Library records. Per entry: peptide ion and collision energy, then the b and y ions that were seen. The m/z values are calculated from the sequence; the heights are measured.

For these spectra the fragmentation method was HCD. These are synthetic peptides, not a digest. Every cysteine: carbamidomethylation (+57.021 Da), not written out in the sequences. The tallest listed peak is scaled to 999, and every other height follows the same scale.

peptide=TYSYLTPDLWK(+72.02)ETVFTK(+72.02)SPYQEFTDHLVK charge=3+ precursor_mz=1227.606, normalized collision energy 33
147.113	846	y1
265.118	999	b2
352.150	436	b3
359.265	143	y3
430.237	198	y7^2
496.324	376	y4
611.351	259	y5
859.467	291	y7
1376.684	515	y11
1463.717	461	y12
1583.803	285	y25^2

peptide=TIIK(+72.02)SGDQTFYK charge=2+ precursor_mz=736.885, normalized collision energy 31
147.113	337	y1
215.139	791	b2
310.176	94	y2
328.223	16	b3
401.193	11	y6^2
558.292	164	y4
573.277	94	y9^2
629.819	117	y10^2
672.393	192	b6
686.351	56	y5
858.399	310	y7
945.431	999	y8
1016.526	22	b9
1145.547	422	y9
1258.631	222	y10

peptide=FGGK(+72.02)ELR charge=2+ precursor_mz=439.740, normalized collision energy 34
175.119	242	y1
205.097	92	b2
262.119	12	b3
288.203	174	y2
309.184	27	y4^2
337.695	25	y5^2
366.206	6	y6^2
417.246	139	y3
462.235	8	b4
617.362	65	y4
674.383	333	y5
731.405	999	y6

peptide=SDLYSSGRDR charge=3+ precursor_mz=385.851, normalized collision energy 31
175.119	267	y1
203.066	250	b2
252.138	20	y4^2
290.146	20	y2
295.654	28	y5^2
316.150	38	b3
339.170	514	y6^2
420.702	936	y7^2
477.244	999	y8^2
479.214	1	b4
534.757	292	y9^2
590.300	14	y5
677.333	41	y6
840.396	11	y7

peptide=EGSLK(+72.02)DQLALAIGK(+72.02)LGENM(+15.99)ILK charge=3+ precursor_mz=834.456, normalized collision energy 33
147.113	696	y1
187.071	203	b2
187.144	171	y3^2
260.197	394	y2
373.281	273	y3
387.187	475	b4
472.240	130	b8^2
652.368	168	y11^2
656.361	301	b12^2
820.423	999	y7
830.389	267	b7
933.507	470	y8
934.504	258	b17^2
943.473	373	b8
1014.510	559	b9
1127.594	425	b10
1190.645	501	y10
1198.631	232	b11

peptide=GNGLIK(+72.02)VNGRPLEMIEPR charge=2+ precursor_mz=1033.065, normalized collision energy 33
172.072	24	b2
175.119	138	y1
229.093	101	b3
272.172	999	y2
342.177	95	b4
401.214	26	y3
455.261	34	b5
514.298	28	y4
599.324	22	y10^2
645.339	141	y5
655.377	28	b6
705.880	19	y12^2
710.899	15	b13^2
754.446	12	b7
774.381	18	y6
805.938	28	y13^2
862.480	20	y14^2
887.466	10	y7
947.533	21	y16^2
984.518	218	y8
1081.611	95	b10
1197.641	15	y10
1291.748	10	b12
1311.684	21	y11
1410.752	13	y12
1420.791	98	b13
1551.831	43	b14
1610.868	12	y13
1664.915	49	b15
1793.958	411	b16

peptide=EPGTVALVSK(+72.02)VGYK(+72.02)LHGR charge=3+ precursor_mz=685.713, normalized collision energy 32
175.119	645	y1
227.103	95	b2
232.140	396	y2
341.703	74	y5^2
369.199	482	y3
385.172	154	b4
423.235	194	y6^2
451.746	203	y7^2
482.283	280	y4
484.240	43	b5
501.280	173	y8^2
577.327	49	b11^2
601.338	187	y9^2
644.854	226	y10^2
668.361	226	b7
682.399	218	y5
687.369	876	b13^2
694.388	301	y11^2
750.930	109	y12^2
767.430	86	b8
786.449	443	y13^2
835.983	77	y14^2
845.463	84	y6
886.507	958	y15^2
902.484	999	y7
915.018	38	y16^2
1001.553	632	y8
1054.578	20	b10
1201.669	79	y9
1288.701	251	y10
1387.769	28	y11

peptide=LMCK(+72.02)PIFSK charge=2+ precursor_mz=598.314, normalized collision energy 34
147.113	155	y1
234.145	197	y2
245.132	109	b2
296.179	10	y5^2
381.213	370	y3
494.297	42	y4
591.350	999	y5
791.466	279	y6
951.497	17	y7

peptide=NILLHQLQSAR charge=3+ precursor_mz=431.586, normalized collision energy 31
175.119	612	y1
228.134	187	b2
246.156	79	y2
287.669	10	y5^2
333.188	265	y3
341.218	44	b3
351.698	19	y6^2
420.228	999	y7^2
461.247	232	y4
476.770	321	y8^2
524.301	4	b9^2
533.312	588	y9^2
574.331	276	y5
589.854	24	y10^2
591.361	7	b5
702.389	530	y6
719.420	27	b6
832.504	3	b7
839.448	138	y7
952.532	25	y8

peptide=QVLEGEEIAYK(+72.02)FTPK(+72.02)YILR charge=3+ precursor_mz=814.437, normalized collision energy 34
175.119	832	y1
228.134	242	b2
288.203	191	y2
341.218	101	b3
401.287	112	y3
431.263	249	y6^2
470.261	62	b4
481.787	52	y7^2
564.350	124	y4
785.368	224	b7
861.519	999	y6
898.452	72	b8
962.567	559	y7
969.489	124	b9
1109.635	713	y8
1132.552	72	b10
1309.751	185	y9
1472.815	169	y10
1543.852	63	y11

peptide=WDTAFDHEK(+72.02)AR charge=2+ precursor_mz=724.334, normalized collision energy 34
175.119	303	y1
246.156	134	y2
302.114	393	b2
356.690	200	y5^2
403.161	244	b3
414.204	191	y6^2
446.272	301	y3
474.198	61	b4
487.738	270	y7^2
523.257	200	y8^2
573.781	510	y9^2
575.315	334	y4
631.294	185	y10^2
712.374	999	y5
827.401	761	y6
873.353	63	b7
974.469	802	y7
1002.395	71	b8
1045.506	391	y8
1146.554	453	y9
1261.581	350	y10

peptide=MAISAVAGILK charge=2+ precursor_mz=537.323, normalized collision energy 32
147.113	892	y1
203.085	999	b2
260.197	579	y2
300.708	12	y6^2
316.169	261	b3
373.281	39	y3
430.302	196	y4
501.340	112	y5
573.307	109	b6
600.408	221	y6
671.445	251	y7
701.365	4	b8
758.477	791	y8
871.561	431	y9
942.598	167	y10

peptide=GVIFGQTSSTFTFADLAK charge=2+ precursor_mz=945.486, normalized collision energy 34
147.113	254	y1
157.097	318	b2
218.150	140	y2
270.181	999	b3
331.234	245	y3
417.250	68	b4
446.261	389	y4
517.298	313	y5
664.366	353	y6
765.414	429	y7
912.483	343	y8
1013.530	245	y9
1100.562	387	y10
1187.594	710	y11
1288.642	677	y12
1416.701	125	y13
1473.722	694	y14
1620.790	321	y15

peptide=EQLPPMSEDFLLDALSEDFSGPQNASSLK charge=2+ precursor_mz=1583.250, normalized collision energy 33
147.113	182	y1
258.108	681	b2
260.197	189	y2
347.229	249	y3
371.193	129	b3
434.261	632	y4
505.298	468	y5
619.341	454	y6
844.452	606	y8
901.474	999	y9
988.506	666	y10
1135.574	715	y11
1174.509	164	b10
1250.601	404	y12
1379.644	260	y13
1398.158	240	y26^2
1466.676	618	y14
1579.760	320	y15
1650.797	287	y16
1765.824	183	y17
1991.992	119	y19